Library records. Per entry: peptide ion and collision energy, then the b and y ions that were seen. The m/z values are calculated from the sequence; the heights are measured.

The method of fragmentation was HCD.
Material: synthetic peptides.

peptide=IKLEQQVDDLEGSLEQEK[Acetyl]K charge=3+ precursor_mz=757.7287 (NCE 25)
#1 147.113; 23 <y1>
#2 242.186; 5 <b2>
#3 317.218; 18 <y2>
#4 408.727; 4 <y6 2+>
#5 446.261; 7 <y3>
#6 480.753; 17 <y8 2+>
#7 484.313; 4 <b4>
#8 535.280; 27 <b9 2+>
#9 545.275; 6 <y9 2+>
#10 574.320; 25 <y4>
#11 591.822; 6 <b10 2+>
#12 601.817; 4 <y10 2+>
#13 656.343; 20 <b11 2+>
#14 684.854; 11 <b12 2+>
#15 703.362; 71 <y5>
#16 728.370; 12 <b13 2+>
#17 740.430; 21 <b6>
#18 816.446; 36 <y6>
#19 839.499; 14 <b7>
#20 849.433; 5 <b15 2+>
#21 903.478; 24 <y7>
#22 954.525; 12 <b8>
#23 960.500; 100 <y8>
#24 1063.037; 12 <b18 2+>
#25 1069.552; 53 <b9>
#26 1089.542; 44 <y9>
#27 1182.636; 30 <b10>
#28 1311.679; 21 <b11>
#29 1432.680; 4 <y12>
#30 1455.733; 5 <b13>

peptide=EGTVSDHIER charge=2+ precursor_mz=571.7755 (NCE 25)
#1 175.119; 19 <y1>
#2 187.071; 7 <b2>
#3 288.119; 25 <b3>
#4 304.162; 15 <y2>
#5 378.685; 13 <y6 2+>
#6 387.187; 6 <b4>
#7 417.246; 13 <y3>
#8 428.220; 27 <y7 2+>
#9 478.743; 28 <y8 2+>
#10 507.254; 43 <y9 2+>
#11 589.246; 2 <b6>
#12 669.331; 29 <y5>
#13 726.305; 7 <b7>
#14 756.363; 100 <y6>
#15 839.389; 5 <b8>
#16 855.432; 30 <y7>
#17 956.480; 2 <y8>
#18 968.432; 10 <b9>

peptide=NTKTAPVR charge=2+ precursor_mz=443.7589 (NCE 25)
#1 175.119; 8 <y1>
#2 216.098; 16 <b2>
#3 336.214; 36 <y6 2+>
#4 344.193; 5 <b3>
#5 371.240; 13 <y3>
#6 386.737; 26 <y7 2+>
#7 442.277; 28 <y4>
#8 445.241; 7 <b4>
#9 516.278; 3 <b5>
#10 543.325; 100 <y5>
#11 671.420; 41 <y6>
#12 712.399; 3 <b7>
#13 772.468; 2 <y7>

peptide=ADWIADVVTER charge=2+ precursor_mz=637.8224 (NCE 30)
#1 175.119; 12 <y1>
#2 187.071; 4 <b2>
#3 304.162; 3 <y2>
#4 373.151; 42 <b3>
#5 405.209; 8 <y3>
#6 486.235; 7 <b4>
#7 504.278; 13 <y4>
#8 557.272; 3 <b5>
#9 603.346; 19 <y5>
#10 718.373; 30 <y6>
#11 789.410; 100 <y7>
#12 902.494; 34 <y8>
#13 1088.573; 3 <y9>

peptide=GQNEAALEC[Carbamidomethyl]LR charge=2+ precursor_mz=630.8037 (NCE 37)
#1 175.119; 30 <y1>
#2 186.087; 59 <b2>
#3 288.203; 10 <y2>
#4 300.130; 13 <b3>
#5 429.173; 4 <b4>
#6 448.234; 40 <y3>
#7 500.210; 2 <b5>
#8 571.247; 1 <b6>
#9 577.276; 48 <y4>
#10 690.360; 67 <y5>
#11 761.397; 100 <y6>
#12 832.435; 95 <y7>
#13 961.477; 26 <y8>
#14 1075.520; 47 <y9>
#15 1086.488; 1 <b10>

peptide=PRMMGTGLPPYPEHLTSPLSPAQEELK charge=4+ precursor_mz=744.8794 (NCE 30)
#1 147.113; 6 <y1>
#2 254.161; 1 <b2>
#3 260.197; 5 <y2>
#4 366.170; 4 <b7 2+>
#5 385.202; 2 <b3>
#6 389.239; 3 <y3>
#7 407.719; 23 <y7 2+>
#8 422.712; 3 <b8 2+>
#9 451.235; 7 <y8 2+>
#10 471.238; 6 <b9 2+>
#11 518.282; 5 <y4>
#12 519.765; 1 <b10 2+>
#13 556.303; 11 <y10 2+>
#14 573.264; 1 <b5>
#15 599.819; 3 <y11 2+>
#16 646.341; 8 <y5>
#17 711.700; 12 <y19 3+>
#18 717.378; 12 <y6>
#19 731.333; 58 <b7>
#20 775.415; 3 <y14 2+>
#21 782.874; 3 <b14 2+>
#22 814.430; 48 <y7>
#23 839.416; 4 <b15 2+>
#24 844.417; 100 <b8>
#25 888.462; 15 <y16 2+>
#26 901.463; 31 <y8>
#27 908.452; 1 <y25 3+>
#28 933.456; 5 <b17 2+>
#29 960.486; 1 <y26 3+>
#30 969.994; 4 <y17 2+>
#31 1014.547; 5 <y9>
#32 1018.520; 18 <y18 2+>
#33 1038.522; 4 <b10>
#34 1067.047; 39 <y19 2+>
#35 1111.599; 14 <y10>
#36 1198.631; 7 <y11>
#37 1299.679; 6 <y12>
#38 1412.763; 2 <y13>

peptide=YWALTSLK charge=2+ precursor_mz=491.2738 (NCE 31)
#1 147.113; 6 <y1>
#2 260.197; 6 <y2>
#3 347.229; 7 <y3>
#4 350.150; 19 <b2>
#5 409.742; 2 <y7 2+>
#6 421.187; 3 <b3>
#7 448.277; 13 <y4>
#8 561.361; 14 <y5>
#9 632.398; 100 <y6>
#10 818.477; 25 <y7>

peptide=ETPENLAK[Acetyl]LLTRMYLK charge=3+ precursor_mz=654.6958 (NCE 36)
#1 147.113; 62 <y1>
#2 231.098; 23 <b2>
#3 260.197; 45 <y2>
#4 423.260; 16 <y3>
#5 519.312; 5 <y8 2+>
#6 554.301; 10 <y4>
#7 604.365; 27 <y9 2+>
#8 639.884; 73 <y10 2+>
#9 696.426; 33 <y11 2+>
#10 710.402; 22 <y5>
#11 753.447; 79 <y12 2+>
#12 811.449; 52 <y6>
#13 817.969; 78 <y13 2+>
#14 866.495; 71 <y14 2+>
#15 924.534; 76 <y7>
#16 1037.618; 100 <y8>
#17 1207.723; 64 <y9>
#18 1278.760; 67 <y10>
#19 1391.844; 6 <y11>
#20 1505.887; 15 <y12>
#21 1634.930; 3 <y13>

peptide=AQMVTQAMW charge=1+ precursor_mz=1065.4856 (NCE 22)
#1 200.103; 4 <b2>
#2 205.097; 2 <y1>
#3 331.143; 15 <b3>
#4 336.138; 4 <y2>
#5 407.175; 3 <y3>
#6 430.212; 18 <b4>
#7 531.260; 23 <b5>
#8 535.233; 13 <y4>
#9 636.281; 25 <y5>
#10 659.318; 27 <b6>
#11 730.355; 100 <b7>
#12 735.349; 5 <y6>
#13 861.396; 85 <b8>
#14 866.390; 10 <y7>

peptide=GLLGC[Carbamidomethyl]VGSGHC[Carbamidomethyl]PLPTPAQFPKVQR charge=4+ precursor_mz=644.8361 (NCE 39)
#1 171.113; 67 <b2>
#2 175.119; 30 <y1>
#3 284.197; 7 <b3>
#4 303.178; 5 <y2>
#5 314.200; 15 <y5 2+>
#6 341.218; 6 <b4>
#7 387.735; 6 <y6 2+>
#8 402.246; 10 <y3>
#9 451.764; 4 <y7 2+>
#10 487.283; 9 <y8 2+>
#11 530.341; 10 <y4>
#12 535.809; 59 <y9 2+>
#13 586.333; 6 <y10 2+>
#14 627.394; 100 <y5>
#15 634.859; 10 <y11 2+>
#16 691.401; 4 <y12 2+>
#17 739.928; 2 <y13 2+>
#18 774.462; 36 <y6>
#19 819.943; 2 <y14 2+>
#20 888.472; 4 <y15 2+>
#21 902.521; 25 <y7>
#22 960.499; 2 <y17 2+>
#23 973.558; 20 <y8>
#24 1070.611; 67 <y9>
#25 1118.559; 2 <y20 2+>
#26 1171.658; 8 <y10>
#27 1268.711; 28 <y11>
#28 1478.848; 6 <y13>

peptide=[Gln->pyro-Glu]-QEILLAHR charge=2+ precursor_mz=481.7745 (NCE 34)
#1 175.119; 25 <y1>
#2 241.082; 6 <b2>
#3 248.653; 6 <y4 2+>
#4 305.195; 10 <y5 2+>
#5 312.178; 23 <y2>
#6 354.166; 38 <b3>
#7 361.737; 3 <y6 2+>
#8 383.215; 94 <y3>
#9 467.250; 16 <b4>
#10 496.299; 100 <y4>
#11 580.334; 2 <b5>
#12 609.383; 53 <y5>
#13 722.467; 6 <y6>

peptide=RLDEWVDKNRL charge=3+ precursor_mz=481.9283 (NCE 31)
#1 132.102; 2 <y1>
#2 265.674; 6 <y4 2+>
#3 270.192; 2 <b2>
#4 288.203; 2 <y2>
#5 323.188; 9 <y5 2+>
#6 350.674; 5 <b5 2+>
#7 372.722; 6 <y6 2+>
#8 385.219; 29 <b3>
#9 402.246; 19 <y3>
#10 465.761; 4 <y7 2+>
#11 514.262; 83 <b4>
#12 530.341; 35 <y4>
#13 645.368; 100 <y5>
#14 700.341; 68 <b5>
#15 744.436; 29 <y6>
#16 799.410; 7 <b6>
#17 914.437; 8 <b7>
#18 930.516; 2 <y7>